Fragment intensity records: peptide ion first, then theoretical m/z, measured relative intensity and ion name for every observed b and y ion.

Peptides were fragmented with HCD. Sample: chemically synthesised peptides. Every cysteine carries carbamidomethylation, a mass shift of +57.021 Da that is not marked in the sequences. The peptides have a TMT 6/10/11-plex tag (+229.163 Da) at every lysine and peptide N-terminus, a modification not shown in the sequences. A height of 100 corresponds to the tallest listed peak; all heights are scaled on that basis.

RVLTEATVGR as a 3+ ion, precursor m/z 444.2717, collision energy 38
• 175.12 ... 66 y1
• 193.64 ... 38 b1^2+
• 216.63 ... 4 y4^2+
• 232.14 ... 35 y2
• 243.17 ... 10 b2^2+
• 299.72 ... 9 b3^2+
• 331.21 ... 39 y3
• 350.24 ... 10 b4^2+
• 386.27 ... 7 b1
• 414.76 ... 64 b5^2+
• 432.26 ... 72 y4
• 450.28 ... 49 b6^2+
• 485.34 ... 1 b2
• 500.80 ... 69 b7^2+
• 503.29 ... 100 y5
• 550.34 ... 12 b8^2+
• 578.85 ... 17 b9^2+
• 598.42 ... 2 b3
• 632.34 ... 44 y6
• 699.47 ... 2 b4
• 733.38 ... 29 y7
• 828.51 ... 9 b5
• 846.47 ... 9 y8
• 899.55 ... 6 b6
• 945.54 ... 7 y9
• 1000.60 ... 8 b7

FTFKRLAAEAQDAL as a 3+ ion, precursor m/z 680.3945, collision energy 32
• 132.10 ... 42 y1
• 203.14 ... 42 y2
• 377.24 ... 8 b1
• 569.86 ... 8 b5^2+
• 761.96 ... 33 b9^2+
• 797.48 ... 17 b10^2+
• 861.51 ... 42 b11^2+
• 919.02 ... 100 b12^2+
• 954.54 ... 33 b13^2+

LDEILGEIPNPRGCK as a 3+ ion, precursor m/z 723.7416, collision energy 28
• 343.25 ... 7 b1
• 423.74 ... 7 y5^2+
• 458.28 ... 16 b2
• 529.29 ... 9 y7^2+
• 585.83 ... 100 y8^2+
• 587.32 ... 7 b3
• 593.33 ... 2 y3
• 678.87 ... 12 y10^2+
• 700.41 ... 7 b4
• 735.41 ... 7 y11^2+
• 791.95 ... 7 y12^2+
• 813.49 ... 2 b5
• 856.47 ... 12 y13^2+
• 913.99 ... 5 y14^2+
• 999.56 ... 14 b7

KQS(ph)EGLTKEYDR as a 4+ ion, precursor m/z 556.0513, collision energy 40
• 175.12 ... 100 y1
• 290.15 ... 2 y2
• 294.22 ... 11 b1^2+
• 358.25 ... 11 b2^2+
• 453.21 ... 9 y3
• 470.26 ... 2 y5^2+
• 506.27 ... 1 b4^2+
• 534.78 ... 3 b5^2+
• 547.32 ... 2 b8^3+
• 577.32 ... 3 y7^2+
• 587.43 ... 3 b1
• 590.33 ... 2 b9^3+
• 605.84 ... 15 y8^2+
• 644.69 ... 4 b10^3+
• 670.36 ... 7 y9^2+
• 683.03 ... 2 b11^3+

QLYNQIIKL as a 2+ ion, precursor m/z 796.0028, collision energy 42
• 358.23 ... 100 b1
• 471.31 ... 45 b2
• 489.36 ... 39 y2
• 602.44 ... 25 y3
• 634.38 ... 19 b3
• 715.53 ... 9 y4
• 730.46 ... 3 b8^2+
• 748.42 ... 21 b4
• 843.59 ... 4 y5
• 876.48 ... 33 b5
• 957.63 ... 5 y6
• 989.56 ... 14 b6
• 1102.65 ... 6 b7
• 1120.69 ... 6 y7
• 1233.78 ... 3 y8

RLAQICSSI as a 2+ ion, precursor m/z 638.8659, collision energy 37
• 132.10 ... 24 y1
• 219.13 ... 41 y2
• 306.17 ... 7 y3
• 349.73 ... 58 b4^2+
• 386.27 ... 15 b1
• 406.27 ... 27 b5^2+
• 466.20 ... 11 y4
• 486.29 ... 100 b6^2+
• 499.36 ... 4 b2
• 529.80 ... 60 b7^2+
• 570.39 ... 16 b3
• 573.32 ... 46 b8^2+
• 579.28 ... 1 y5
• 698.45 ... 36 b4
• 811.54 ... 17 b5
• 971.57 ... 9 b6
• 1058.60 ... 5 b7
• 1145.63 ... 5 b8